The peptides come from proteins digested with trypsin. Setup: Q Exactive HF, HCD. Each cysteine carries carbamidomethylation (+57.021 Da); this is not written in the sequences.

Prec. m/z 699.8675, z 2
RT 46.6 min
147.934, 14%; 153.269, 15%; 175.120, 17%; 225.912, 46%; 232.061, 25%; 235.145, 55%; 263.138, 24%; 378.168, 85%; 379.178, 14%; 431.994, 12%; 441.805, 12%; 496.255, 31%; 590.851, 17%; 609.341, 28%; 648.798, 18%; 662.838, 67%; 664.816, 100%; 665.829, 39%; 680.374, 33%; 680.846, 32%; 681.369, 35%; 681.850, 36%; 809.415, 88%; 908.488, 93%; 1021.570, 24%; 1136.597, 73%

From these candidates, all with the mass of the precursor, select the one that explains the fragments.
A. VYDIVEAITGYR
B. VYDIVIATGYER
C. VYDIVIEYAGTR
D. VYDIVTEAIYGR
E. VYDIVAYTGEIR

A, VYDIVEAITGYR. Matched fragment ions of the b and y series: 10 for A, 7 for B, 7 for C, 7 for D and 7 for E.

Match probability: 99%
Assignments:
mz,ion
175.12,y1
496.26,y4
609.34,y5
680.37,y6
809.42,y7
908.49,y8
1021.57,y9
1136.60,y10
263.14,b2
378.17,b3
235.15,a2